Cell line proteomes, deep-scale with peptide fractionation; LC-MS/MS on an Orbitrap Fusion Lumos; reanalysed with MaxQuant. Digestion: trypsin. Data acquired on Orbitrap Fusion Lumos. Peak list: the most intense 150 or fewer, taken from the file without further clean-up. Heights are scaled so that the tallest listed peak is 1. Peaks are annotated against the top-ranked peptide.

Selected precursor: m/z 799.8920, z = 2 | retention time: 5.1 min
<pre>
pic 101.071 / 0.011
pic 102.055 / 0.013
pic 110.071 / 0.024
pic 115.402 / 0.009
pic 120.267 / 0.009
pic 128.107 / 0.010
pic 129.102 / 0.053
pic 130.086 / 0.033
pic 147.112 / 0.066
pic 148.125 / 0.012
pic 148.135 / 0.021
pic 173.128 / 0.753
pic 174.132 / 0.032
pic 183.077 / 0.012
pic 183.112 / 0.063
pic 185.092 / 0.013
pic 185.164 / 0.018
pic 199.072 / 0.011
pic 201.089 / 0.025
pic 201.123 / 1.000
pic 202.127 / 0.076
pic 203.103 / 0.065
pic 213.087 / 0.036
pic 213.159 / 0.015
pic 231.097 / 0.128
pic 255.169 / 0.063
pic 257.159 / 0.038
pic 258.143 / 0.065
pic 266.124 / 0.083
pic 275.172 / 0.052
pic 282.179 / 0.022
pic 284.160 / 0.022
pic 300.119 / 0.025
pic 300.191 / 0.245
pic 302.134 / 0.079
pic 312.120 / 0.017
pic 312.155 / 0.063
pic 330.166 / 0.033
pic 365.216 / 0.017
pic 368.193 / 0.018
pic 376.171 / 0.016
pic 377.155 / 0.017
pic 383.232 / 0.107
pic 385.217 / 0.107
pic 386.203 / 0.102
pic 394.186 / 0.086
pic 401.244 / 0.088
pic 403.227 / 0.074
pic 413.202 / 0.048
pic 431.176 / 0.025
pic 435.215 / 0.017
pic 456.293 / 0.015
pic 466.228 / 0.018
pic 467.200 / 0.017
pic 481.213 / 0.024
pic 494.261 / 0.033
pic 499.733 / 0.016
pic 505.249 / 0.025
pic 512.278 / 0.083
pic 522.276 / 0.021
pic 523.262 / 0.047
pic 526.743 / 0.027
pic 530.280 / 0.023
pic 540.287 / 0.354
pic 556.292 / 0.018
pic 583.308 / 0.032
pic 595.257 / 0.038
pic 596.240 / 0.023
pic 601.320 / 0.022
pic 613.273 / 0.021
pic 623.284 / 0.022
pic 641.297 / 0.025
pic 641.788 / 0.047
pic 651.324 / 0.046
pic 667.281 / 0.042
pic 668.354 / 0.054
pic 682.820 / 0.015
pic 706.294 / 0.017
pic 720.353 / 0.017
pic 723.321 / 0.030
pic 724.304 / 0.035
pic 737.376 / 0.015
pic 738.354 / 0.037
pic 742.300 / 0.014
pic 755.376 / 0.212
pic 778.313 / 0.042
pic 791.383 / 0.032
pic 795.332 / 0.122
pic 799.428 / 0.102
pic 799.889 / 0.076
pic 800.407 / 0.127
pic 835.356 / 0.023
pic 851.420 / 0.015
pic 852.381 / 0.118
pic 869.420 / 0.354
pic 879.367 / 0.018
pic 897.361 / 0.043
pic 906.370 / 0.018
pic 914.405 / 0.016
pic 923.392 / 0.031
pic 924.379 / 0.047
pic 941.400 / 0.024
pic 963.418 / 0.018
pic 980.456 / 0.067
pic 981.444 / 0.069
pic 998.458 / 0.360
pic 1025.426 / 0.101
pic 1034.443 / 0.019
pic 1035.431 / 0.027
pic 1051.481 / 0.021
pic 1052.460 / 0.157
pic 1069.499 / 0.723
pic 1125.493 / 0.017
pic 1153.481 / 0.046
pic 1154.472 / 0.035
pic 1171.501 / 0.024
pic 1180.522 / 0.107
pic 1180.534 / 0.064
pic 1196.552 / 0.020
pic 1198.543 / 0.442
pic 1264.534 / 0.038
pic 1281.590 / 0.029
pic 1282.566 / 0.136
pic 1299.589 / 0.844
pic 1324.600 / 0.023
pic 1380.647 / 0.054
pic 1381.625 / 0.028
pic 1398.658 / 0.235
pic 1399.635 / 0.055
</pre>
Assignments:
147.11	y1
275.17	y2
403.23	y3
540.29	y4
755.38	y6
869.42	y7
435.22	y7(2+)
998.46	y8
499.73	y8(2+)
1069.50	y9
1198.54	y10
1299.59	y11
1398.66	y12
201.12	b2
300.19	b3
530.28	b5
601.32	b6
1196.55	b11
1324.60	b12
129.10	y1-H2O
130.09	y1-NH3
257.16	y2-H2O
258.14	y2-NH3
385.22	y3-H2O
386.20	y3-NH3
522.28	y4-H2O
523.26	y4-NH3
651.32	y5-NH3
738.35	y6-NH3
980.46	y8-H2O
981.44	y8-NH3
1051.48	y9-H2O
526.74	y9-NH3(2+)
1180.53	y10-H2O
1281.59	y11-H2O
1282.57	y11-NH3
641.30	y11-H2O(2+)
641.79	y11-NH3(2+)
1380.65	y12-H2O
1381.63	y12-NH3
183.11	b2-H2O
282.18	b3-H2O
383.23	b4-H2O
583.31	b6-H2O
914.41	b9-NH3
173.13	a2
791.38	parent-NH3(2+)
799.89	parent(2+)
185.16	LV-CO internal
203.10	TE-CO internal
213.09	TE-H2O internal
213.16	LV internal
231.10	TE internal
266.12	QH internal
302.13	TEA internal
312.16	VTE-H2O internal
330.17	VTE internal
431.18	TEAE internal
467.20	NSQH internal
481.21	SQHQ internal
101.07	immonium Q
102.06	immonium E
110.07	immonium H
174.13	a2 iso1
202.13	b2 iso1
Assignment: SLVTEAENSQHQQK
Reliability: 0.99
Precursor error: -0.1 ppm
Intensity explained: 77%
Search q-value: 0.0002